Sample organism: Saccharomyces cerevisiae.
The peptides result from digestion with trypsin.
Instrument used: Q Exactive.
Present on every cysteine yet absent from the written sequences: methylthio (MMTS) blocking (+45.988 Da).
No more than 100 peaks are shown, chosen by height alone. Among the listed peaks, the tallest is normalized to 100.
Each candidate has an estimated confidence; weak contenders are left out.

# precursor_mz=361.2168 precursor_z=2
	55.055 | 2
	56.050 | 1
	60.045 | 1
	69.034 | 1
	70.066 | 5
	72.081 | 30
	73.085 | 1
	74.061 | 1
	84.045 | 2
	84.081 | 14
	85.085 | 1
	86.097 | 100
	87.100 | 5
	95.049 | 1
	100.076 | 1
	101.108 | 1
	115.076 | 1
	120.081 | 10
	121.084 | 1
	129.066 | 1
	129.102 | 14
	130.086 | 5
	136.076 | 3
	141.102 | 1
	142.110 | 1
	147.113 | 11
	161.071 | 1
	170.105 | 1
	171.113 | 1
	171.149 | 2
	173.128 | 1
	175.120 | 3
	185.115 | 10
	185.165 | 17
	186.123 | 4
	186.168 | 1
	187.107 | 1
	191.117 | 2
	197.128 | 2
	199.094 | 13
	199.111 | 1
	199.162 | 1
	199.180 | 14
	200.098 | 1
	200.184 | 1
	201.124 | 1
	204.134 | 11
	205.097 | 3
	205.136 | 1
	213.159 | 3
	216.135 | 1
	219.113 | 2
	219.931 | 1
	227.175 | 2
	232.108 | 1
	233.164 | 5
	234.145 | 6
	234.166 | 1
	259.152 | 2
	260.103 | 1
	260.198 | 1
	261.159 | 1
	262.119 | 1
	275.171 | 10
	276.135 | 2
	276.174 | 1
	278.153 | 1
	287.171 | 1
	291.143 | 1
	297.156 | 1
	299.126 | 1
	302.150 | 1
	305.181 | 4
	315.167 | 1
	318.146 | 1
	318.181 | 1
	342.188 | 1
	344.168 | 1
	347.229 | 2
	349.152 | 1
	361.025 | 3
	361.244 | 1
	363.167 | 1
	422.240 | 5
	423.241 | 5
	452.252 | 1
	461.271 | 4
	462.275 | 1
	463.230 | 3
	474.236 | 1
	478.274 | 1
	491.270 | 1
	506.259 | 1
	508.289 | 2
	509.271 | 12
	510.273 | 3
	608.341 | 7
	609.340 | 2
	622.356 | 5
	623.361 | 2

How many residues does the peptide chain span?
Residues: 7.

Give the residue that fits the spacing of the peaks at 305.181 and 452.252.
Gap of 147.071 observed, consistent with residue mass 147.068 for phenylalanine (F).

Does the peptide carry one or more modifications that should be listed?
Negative.

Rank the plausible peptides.
VLGFASK
Reliability: almost certain, 99%

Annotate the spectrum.
immonium S (60.05) | immonium V (72.08) | immonium V 13C (73.09) | immonium K-NH3 (84.08) | immonium K-NH3 13C (85.09) | immonium L/I (86.10) | immonium L/I 13C (87.10) | immonium K (101.11) | immonium F (120.08) | immonium F 13C (121.08) | y1-H2O (129.10) | y1-NH3 (130.09) | y1 (147.11) | internal-LG (171.11) | a2 (185.17) | a2 13C (186.17) | internal-FA-CO (191.12) | internal-GF (205.10) | b2 (213.16) | y2-H2O (216.14) | internal-FA (219.11) | y2 (234.15) | internal-GFA (276.14) | y3-H2O (287.17) | y3 (305.18) | internal-LGF (318.18) | internal-GFAS (363.17) | y4 (452.25) | y5 (509.27) | y5 13C (510.27) | y6 (622.36) | y6 13C (623.36)

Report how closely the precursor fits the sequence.
Using the theoretical m/z of 361.2158, one obtains an error of +2.8 ppm.

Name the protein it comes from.
Sodium/potassium exporting P-type ATPase 1 (ENA1, P13587), residues 607 to 613; the same sequence is also encoded elsewhere (other genes: 2).